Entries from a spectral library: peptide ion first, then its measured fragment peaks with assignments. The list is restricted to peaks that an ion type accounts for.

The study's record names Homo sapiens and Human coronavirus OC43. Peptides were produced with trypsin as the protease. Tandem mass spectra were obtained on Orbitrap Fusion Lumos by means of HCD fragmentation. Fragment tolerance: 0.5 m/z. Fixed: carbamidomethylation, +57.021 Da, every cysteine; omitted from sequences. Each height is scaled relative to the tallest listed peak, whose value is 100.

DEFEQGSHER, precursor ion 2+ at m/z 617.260
[120.17,47%] [Imm-F]  [175.23,19%] [y1]  [217.16,40%] [a2]  [245.19,97%] [b2]  [304.33,13%] [y2]  [357.32,12%] [y6²⁺]  [364.21,4%] [a3]  [374.19,5%] [b3-H2O]
[392.18,28%] [b3]  [412.87,19%] [y7-H2O²⁺]  [421.81,11%] [y7²⁺]  [441.24,16%] [y3]  [495.37,68%] [y8²⁺]  [503.20,4%] [b4-H2O]  [521.26,15%] [b4]  [528.32,15%] [y4]
[559.97,15%] [y9²⁺]  [567.28,4%] [y5-H2O]  [585.31,100%] [y5]  [586.39,13%] [y5+i]  [713.37,99%] [y6]  [714.45,10%] [y6+i]  [824.47,14%] [y7-H2O]  [825.47,9%] [y7-H2O+i]
[842.46,75%] [y7]  [843.45,10%] [y7+i]  [972.50,6%] [y8-NH3]  [989.49,45%] [y8]  [990.56,12%] [y8+i]
Conf.: 0.99

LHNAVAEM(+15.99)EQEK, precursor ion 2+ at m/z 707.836
[129.14,9%] [y1-H2O]  [223.27,17%] [a2]  [251.20,100%] [b2]  [276.15,7%] [y2]  [365.27,19%] [b3]  [436.22,24%] [b4]  [507.38,8%] [a5]  [517.27,7%] [b5-H2O]
[533.26,12%] [y4]  [535.29,14%] [b5]  [578.27,7%] [a6]  [606.44,10%] [b6]  [651.45,52%] [y11²⁺]  [680.27,11%] [y5]  [880.32,35%] [y7]  [1050.39,13%] [y9]
[1164.58,51%] [y10]
Conf.: 0.99

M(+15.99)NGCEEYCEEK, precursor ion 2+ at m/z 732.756
[129.05,18%] [y1-H2O]  [147.23,21%] [y1]  [244.22,16%] [b2-H2O]  [262.17,100%] [b2]  [276.24,20%] [y2]  [302.13,17%] [b3-NH3]  [387.15,31%] [y3-H2O]  [565.18,55%] [y4]
[728.22,42%] [y5]  [857.30,53%] [y6]  [968.47,11%] [y7-H2O]  [986.35,40%] [y7]  [987.24,14%] [y7+i]  [1146.45,54%] [y8]  [1203.39,50%] [y9]  [1317.64,22%] [y10]
Conf.: 0.99